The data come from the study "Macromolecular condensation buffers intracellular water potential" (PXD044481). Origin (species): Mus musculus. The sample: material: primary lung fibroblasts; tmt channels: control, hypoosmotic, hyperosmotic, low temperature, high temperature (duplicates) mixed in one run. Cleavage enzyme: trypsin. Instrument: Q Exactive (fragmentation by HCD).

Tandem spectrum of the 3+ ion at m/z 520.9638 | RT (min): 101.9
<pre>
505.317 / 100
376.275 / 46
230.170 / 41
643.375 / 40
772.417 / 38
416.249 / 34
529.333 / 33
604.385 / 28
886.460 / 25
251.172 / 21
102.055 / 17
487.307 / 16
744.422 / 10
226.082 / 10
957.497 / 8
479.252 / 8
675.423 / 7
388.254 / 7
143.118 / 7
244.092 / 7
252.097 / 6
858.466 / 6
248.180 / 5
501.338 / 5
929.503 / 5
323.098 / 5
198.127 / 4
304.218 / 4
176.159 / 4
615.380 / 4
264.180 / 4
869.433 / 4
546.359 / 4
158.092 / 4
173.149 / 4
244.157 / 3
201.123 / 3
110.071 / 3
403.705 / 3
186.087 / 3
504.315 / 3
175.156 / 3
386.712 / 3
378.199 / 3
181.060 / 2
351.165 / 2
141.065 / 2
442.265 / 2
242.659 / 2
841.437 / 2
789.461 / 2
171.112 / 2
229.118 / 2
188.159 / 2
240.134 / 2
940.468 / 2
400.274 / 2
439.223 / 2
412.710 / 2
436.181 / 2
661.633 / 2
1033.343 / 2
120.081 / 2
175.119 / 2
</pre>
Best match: [+229.1629]-WLNENAVEK[+229.1629] (99%)
Monoisotopic mass: 1559.8713 Da | Cleavages seen: 8 of 8 | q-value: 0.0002 | Observed mass: 1559.870 Da
Fragment ions: immonium E (102.055), int. AV-CO (143.118), int. NA-CO (158.092), int. AV (171.112), int. NA (186.087), int. VE-CO (201.123), int. NE-H2O (226.082), int. VE (229.118), tag ion (230.170), int. NE (244.092), y2-H2O^2 (244.157), y1 (376.275), a1 (388.254), b1 (416.249), y2-H2O (487.307), a2 (501.338), y2 (505.317), b2 (529.333), y3 (604.385), a3 (615.380), b3 (643.375), y4 (675.423), a4 (744.422), b4 (772.417), y5 (789.461), a5 (858.466), b5-NH3 (869.433), b5 (886.460), a6 (929.503), b6-NH3 (940.468), b6 (957.497)